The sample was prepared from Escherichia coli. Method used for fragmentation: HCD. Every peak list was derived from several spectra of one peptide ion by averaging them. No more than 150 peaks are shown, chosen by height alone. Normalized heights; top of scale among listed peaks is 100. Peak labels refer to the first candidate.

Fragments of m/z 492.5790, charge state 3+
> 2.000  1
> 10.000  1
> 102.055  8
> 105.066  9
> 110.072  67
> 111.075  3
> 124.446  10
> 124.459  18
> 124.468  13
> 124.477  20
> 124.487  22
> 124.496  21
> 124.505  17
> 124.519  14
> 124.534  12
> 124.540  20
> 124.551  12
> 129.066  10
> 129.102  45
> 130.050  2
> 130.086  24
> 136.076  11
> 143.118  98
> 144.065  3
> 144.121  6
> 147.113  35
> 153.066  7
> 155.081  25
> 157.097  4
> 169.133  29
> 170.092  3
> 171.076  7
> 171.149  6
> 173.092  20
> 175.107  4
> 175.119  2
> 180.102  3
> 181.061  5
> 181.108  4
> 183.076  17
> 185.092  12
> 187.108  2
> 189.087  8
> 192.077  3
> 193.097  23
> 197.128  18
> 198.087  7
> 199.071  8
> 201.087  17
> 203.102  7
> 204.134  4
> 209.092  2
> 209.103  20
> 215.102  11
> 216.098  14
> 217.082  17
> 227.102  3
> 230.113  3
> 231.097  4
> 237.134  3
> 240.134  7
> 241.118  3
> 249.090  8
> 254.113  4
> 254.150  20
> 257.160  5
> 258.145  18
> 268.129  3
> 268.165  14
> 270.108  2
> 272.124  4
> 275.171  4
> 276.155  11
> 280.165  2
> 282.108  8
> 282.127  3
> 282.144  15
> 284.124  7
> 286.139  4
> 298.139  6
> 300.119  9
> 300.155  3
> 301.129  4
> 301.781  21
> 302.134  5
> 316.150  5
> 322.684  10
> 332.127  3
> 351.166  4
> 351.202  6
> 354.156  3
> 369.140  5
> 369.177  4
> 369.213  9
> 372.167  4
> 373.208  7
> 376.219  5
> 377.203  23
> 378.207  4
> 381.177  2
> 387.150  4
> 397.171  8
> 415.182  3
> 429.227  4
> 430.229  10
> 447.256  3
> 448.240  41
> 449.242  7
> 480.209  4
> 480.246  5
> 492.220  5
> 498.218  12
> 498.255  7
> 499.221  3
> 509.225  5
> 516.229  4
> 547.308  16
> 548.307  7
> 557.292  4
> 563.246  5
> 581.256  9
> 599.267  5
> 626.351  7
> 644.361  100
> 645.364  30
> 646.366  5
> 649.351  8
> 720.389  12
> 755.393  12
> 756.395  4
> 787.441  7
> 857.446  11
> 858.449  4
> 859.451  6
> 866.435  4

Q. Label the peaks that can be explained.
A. 147.113 y1, 276.155 y2, 377.203 y3, 448.240 y4, 547.308 y5, 644.361 y6, 322.684 y6++, 859.451 y8, 430.229 y8++, 201.087 b2, 300.155 b3, 415.182 b4, 516.229 b5, 129.102 y1-H2O, 130.086 y1-NH3, 258.145 y2-H2O, 180.102 y3-H2O++, 626.351 y6-H2O, 755.393 y7-NH3, 183.076 b2-H2O, 282.144 b3-H2O, 397.171 b4-H2O, 498.218 b5-H2O, 599.267 b6-H2O, 102.055 a1, 173.092 a2, 268.165 int PVA, 284.124 int ATE-H2O, 286.139 int AVD, 298.139 int VDT-H2O, 302.134 int ATE, 316.150 int VDT, 369.213 int PVAT, 498.255 int PVATE, 378.207 y3 iso1, 449.242 y4 iso1, 499.221 b5-H2O iso1, 548.307 y5 iso1, 645.364 y6 iso1, 646.366 y6 iso2, 756.395 y7-NH3 iso1

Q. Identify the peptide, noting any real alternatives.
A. EAVDTTSQPVATEK (prob. 0.99)

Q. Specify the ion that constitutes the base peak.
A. Identity of m/z 644.361: y6 - the last 6 residues (PVATEK), charge 1+.

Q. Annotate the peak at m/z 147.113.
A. m/z 147.113 is y1: the last residue (K), charge 1+.